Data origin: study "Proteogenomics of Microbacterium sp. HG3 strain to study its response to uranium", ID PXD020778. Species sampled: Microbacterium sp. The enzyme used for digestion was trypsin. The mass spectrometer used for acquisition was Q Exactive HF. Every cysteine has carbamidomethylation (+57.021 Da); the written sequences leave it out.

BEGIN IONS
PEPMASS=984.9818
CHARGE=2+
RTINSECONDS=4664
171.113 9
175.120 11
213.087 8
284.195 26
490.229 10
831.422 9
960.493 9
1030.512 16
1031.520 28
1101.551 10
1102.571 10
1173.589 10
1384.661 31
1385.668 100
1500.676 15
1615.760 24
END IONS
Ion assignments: 1384.661 y13, 284.195 b3, 1030.512 y9, 175.120 y1, 490.229 y4, 1101.551 y10, 171.113 b2, 831.422 y7
Top candidate: LGLADDPDAAAQIDLDEAR (toss-up, 45%); else LGLADDPDAAAQLDLDEAR (toss-up, 45%)
The sequence fits with Ile and with Leu.
Neutral mass: 1967.949 Da